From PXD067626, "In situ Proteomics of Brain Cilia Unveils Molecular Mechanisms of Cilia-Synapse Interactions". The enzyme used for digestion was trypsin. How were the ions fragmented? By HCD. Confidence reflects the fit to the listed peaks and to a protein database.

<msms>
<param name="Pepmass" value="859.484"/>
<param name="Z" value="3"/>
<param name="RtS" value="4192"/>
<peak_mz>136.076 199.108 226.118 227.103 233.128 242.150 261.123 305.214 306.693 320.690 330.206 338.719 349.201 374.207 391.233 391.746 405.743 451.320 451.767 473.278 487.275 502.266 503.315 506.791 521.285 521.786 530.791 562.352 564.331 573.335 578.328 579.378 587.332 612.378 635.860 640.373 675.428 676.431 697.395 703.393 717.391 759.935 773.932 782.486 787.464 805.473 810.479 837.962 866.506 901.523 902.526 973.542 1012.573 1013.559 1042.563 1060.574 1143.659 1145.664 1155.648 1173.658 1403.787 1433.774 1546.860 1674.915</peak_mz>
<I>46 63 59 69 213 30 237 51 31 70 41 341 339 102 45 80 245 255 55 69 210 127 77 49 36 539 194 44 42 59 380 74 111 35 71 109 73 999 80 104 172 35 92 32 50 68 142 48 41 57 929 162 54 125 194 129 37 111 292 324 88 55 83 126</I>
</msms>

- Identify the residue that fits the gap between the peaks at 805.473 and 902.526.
  The spacing comes out at 97.053. That corresponds to proline (P), residue mass 97.053.

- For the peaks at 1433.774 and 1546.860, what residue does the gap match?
  Subtraction gives 113.086, which matches the residue mass of leucine or isoleucine (L/I) (113.084).

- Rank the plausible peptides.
  [+304.2071]-PTHGLYSLPYLQPEPQK[+304.2071] (0.99)

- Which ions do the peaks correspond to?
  {"136.076": "Imm-Y", "199.108": "internal PE-CO", "226.118": "internal QP", "227.103": "internal PE", "233.128": "internal PY-CO", "242.150": "internal LQ", "261.123": "internal PY", "305.214": "tag ion", "320.690": "b3^2", "330.206": "y3-NH3^2", "338.719": "y3^2", "349.201": "b4^2", "374.207": "internal LPY", "405.743": "b5^2", "451.320": "y1", "451.767": "y5^2", "487.275": "b6^2", "502.266": "internal PYLQ", "503.315": "b2", "506.791": "y6-H2O^2", "521.786": "b7-H2O^2", "530.791": "b7^2", "562.352": "y2-NH3", "578.328": "b8-H2O^2", "579.378": "y2", "587.332": "b8^2", "612.378": "a3", "635.860": "b9^2", "640.373": "b3", "676.431": "y3", "697.395": "b4", "717.391": "b10^2", "773.932": "b11^2", "782.486": "a5", "787.464": "y4-H2O", "805.473": "y4", "810.479": "b5", "837.962": "b12^2", "902.526": "y5", "973.542": "b6", "1012.573": "y6-H2O", "1013.559": "y6-NH3", "1042.563": "b7-H2O", "1060.574": "b7", "1143.659": "y7", "1145.664": "a8", "1155.648": "b8-H2O", "1173.658": "b8", "1403.787": "y9", "1433.774": "b10", "1546.860": "b11", "1674.915": "b12"}

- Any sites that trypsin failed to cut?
  Missed cleavages: none.